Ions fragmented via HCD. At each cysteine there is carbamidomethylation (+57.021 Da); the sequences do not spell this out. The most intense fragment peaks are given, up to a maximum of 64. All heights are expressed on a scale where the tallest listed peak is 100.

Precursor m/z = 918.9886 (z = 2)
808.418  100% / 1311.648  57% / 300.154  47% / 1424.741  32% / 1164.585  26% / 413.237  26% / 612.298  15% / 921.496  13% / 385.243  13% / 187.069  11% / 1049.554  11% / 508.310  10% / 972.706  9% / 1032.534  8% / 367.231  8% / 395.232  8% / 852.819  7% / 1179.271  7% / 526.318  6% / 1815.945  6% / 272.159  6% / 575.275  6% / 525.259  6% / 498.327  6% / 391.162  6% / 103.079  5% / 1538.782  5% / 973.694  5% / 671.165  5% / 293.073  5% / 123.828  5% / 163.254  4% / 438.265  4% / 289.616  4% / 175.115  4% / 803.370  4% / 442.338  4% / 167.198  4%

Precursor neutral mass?
Subtract 1.00728 from the m/z and multiply the result by 2: 1835.963 Da.

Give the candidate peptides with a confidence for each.
EGLILFDQIPVSSGFSK - 99%

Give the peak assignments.
187.069 b2
272.159 a3
300.154 b3
385.243 a4
391.162 FDQ internal
395.232 b4-H2O
413.237 b4
438.265 QIPV internal
498.327 a5
508.310 b5-H2O
525.259 y5
526.318 b5
575.275 PVSSGF internal
612.298 y6
808.418 y8
921.496 y9
1032.534 y10-NH3
1049.554 y10
1164.585 y11
1311.648 y12
1424.741 y13

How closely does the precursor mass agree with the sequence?
The theoretical m/z is 918.9907, which gives an error of -2.3 ppm.

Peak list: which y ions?
y5, y6, y8, y9, y10, y11, y12 and y13.